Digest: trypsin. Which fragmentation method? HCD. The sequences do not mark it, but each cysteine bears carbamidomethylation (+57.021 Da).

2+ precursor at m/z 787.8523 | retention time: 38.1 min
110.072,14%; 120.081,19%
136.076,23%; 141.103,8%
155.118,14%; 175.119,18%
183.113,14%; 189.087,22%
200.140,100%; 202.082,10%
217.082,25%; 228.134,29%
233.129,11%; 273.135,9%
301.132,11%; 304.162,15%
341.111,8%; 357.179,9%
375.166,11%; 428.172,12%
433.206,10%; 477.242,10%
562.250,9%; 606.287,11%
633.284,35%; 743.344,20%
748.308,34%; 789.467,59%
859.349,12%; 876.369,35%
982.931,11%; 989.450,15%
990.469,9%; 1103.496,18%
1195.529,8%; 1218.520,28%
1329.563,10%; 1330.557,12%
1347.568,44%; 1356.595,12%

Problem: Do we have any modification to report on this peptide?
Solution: No.

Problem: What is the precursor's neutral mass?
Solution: That works out to 1573.690 Da: (m/z − 1.00728) × 2.

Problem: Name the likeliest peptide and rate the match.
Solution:
#1 NIEDNLQDAEEER (prob. 0.99)

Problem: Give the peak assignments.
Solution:
175.119: y1
200.140: a2
228.134: b2
304.162: y2
357.179: b3
433.206: y3
562.250: y4
633.284: y5
748.308: y6
859.349: y7-NH3
876.369: y7
989.450: y8
1103.496: y9
1218.520: y10
1329.563: y11-H2O
1330.557: y11-H2O isotope
1347.568: y11

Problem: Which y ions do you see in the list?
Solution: y1, y2, y3, y4, y5, y6, y7, y8, y9, y10 and y11.

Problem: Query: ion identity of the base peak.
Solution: The ion a2 gives the peak at m/z 200.140; it corresponds to the first 2 residues (NI), charge 1+, minus CO.